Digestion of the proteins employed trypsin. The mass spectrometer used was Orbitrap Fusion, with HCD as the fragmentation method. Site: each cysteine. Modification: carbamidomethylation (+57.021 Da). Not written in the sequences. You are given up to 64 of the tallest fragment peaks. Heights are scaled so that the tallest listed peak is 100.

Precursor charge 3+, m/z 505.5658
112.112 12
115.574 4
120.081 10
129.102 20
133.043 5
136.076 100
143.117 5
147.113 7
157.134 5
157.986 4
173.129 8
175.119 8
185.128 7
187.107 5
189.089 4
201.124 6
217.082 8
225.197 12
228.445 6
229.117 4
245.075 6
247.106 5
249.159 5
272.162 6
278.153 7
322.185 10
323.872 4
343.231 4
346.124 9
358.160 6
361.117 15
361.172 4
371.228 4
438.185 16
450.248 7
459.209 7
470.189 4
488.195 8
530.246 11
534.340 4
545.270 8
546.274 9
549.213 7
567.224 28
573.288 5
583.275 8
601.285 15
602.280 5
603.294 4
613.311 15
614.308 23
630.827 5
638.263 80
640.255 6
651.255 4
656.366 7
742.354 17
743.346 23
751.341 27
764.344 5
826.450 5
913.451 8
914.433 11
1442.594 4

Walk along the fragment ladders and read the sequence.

With m/z 505.5658 and charge 3+, the precursor has a neutral mass of 1513.676 Da.

The y series is read from the C-terminus and starts from water plus a proton (19.018):
y1 147.113: +128.095 = K
y2 278.153: +131.040 = M
y3 438.185: +160.032 = C(+57.02)
y4 567.224: +129.039 = E
y5 638.263: +71.039 = A
y6 751.341: +113.078 = L/I
How far from the last y ion to MH+? 763.34 = a gap (residues unknown)

b fragments, read from the N-terminus, starting with one proton (1.007):
b2 217.082: +216.075 = a mass that would fit D + T, or E + S
b3 346.124: +129.042 = E
b4 459.209: +113.085 = L/I
b5 530.246: +71.037 = A
b6 601.285: +71.039 = A
b7 764.344: +163.059 = Y

Together the steps give <216.075>ELAAYLAECMK, with each open stretch written as its mass. I and L are not distinguished.

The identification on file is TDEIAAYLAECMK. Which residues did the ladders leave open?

TD weighs 216.075, for the gap of 216.075.
Total: 1513.679 Da calculated, 1513.676 Da from the precursor.

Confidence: almost certain
Fragment annotation: y_1 (147.113), y_2 (278.153), y_3 (438.185), y_4 (567.224), y_5 (638.263), y_6 (751.341), b_2 (217.082), b_3 (346.124), b_4 (459.209), b_5 (530.246), b_6 (601.285), b_7 (764.344), y_1-H2O (129.102), y_4-H2O (549.213), b_6-H2O (583.275), a_2 (189.089), a_6 (573.288), internal IA-CO (157.134), internal IA (185.128), internal DE (245.075), internal DEI (358.160), internal AEC (361.117), imm C(cam) (133.043), imm Y (136.076)
Looks chimeric with: VTGLVEGLEYQFR, 3+, precursor 504.27. Ions: y_1 (175.119), b_2 (201.124), y_2 (322.185), b_4 (371.228), y_3 (450.248), y_4 (613.311), b_7 (656.366), y_5 (742.354)